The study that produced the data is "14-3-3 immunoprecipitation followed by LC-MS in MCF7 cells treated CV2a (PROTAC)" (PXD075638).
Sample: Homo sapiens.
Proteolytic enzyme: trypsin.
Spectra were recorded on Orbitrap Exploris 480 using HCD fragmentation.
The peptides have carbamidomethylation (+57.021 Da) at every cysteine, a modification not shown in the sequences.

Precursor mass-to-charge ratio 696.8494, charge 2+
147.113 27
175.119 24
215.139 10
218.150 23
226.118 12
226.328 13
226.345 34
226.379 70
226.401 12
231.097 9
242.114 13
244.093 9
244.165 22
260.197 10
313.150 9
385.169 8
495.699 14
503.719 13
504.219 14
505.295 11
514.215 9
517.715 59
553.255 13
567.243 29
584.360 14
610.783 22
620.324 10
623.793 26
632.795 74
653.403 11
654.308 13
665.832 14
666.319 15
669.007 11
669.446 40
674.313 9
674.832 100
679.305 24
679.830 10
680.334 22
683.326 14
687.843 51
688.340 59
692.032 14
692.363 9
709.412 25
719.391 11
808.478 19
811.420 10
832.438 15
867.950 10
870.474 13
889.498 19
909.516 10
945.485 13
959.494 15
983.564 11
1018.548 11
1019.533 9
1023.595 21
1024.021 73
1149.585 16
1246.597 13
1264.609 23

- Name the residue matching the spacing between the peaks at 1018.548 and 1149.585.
  The peaks are 131.037 apart, matching methionine (M) with residue mass 131.040.

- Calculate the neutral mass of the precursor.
  1391.684 Da, the result of (m/z minus 1.00728) times 2.

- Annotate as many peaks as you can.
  {"147.113": "y1 +K", "218.150": "y2 +A", "505.295": "y5 +TSV", "620.324": "y6 +D", "719.391": "y7 +V", "889.498": "y9 +GL", "1018.548": "y10 +E", "1149.585": "y11 +M", "1264.609": "y12 +D", "504.219": "b4", "674.313": "b6 +GL", "1246.597": "b12", "623.793": "b12^2+", "226.118": "b2-H2O", "687.843": "precursor-H2O^2+", "688.340": "precursor-NH3^2+"}

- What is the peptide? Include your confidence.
    KDMEGLVDTSVAK (90%)

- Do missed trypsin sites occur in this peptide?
  The number of missed sites is 1: after K1.